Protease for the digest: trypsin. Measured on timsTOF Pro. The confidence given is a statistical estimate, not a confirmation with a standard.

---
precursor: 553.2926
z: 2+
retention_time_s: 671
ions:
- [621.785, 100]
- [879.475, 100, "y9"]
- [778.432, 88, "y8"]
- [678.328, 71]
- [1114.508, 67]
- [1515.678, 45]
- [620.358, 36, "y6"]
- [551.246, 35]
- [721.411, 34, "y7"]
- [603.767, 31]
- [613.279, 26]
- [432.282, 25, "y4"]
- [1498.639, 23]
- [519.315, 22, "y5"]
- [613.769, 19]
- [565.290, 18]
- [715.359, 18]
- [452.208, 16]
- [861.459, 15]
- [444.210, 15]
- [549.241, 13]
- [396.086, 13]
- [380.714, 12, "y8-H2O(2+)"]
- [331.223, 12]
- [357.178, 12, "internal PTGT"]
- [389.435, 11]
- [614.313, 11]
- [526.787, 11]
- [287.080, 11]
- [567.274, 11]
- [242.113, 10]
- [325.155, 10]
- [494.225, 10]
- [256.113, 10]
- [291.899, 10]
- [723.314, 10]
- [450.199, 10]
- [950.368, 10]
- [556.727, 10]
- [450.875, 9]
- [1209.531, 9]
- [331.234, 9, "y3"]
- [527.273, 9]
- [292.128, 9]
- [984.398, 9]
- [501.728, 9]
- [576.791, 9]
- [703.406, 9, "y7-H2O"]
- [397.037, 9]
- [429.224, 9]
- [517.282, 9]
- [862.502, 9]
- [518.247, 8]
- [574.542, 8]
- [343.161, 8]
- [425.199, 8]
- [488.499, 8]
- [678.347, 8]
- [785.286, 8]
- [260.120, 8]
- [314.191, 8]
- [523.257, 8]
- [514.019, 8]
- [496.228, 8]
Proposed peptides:
1) EPTGTTSTAIK, probability 99%
PTMs: none; Monoisotopic mass: 1104.5663 Da; Precursor error: +4.0 ppm; Intensity explained: 28%; Observed mass: 1104.571 Da; Order not fixed by the main ion series: E1-P2, A9-K11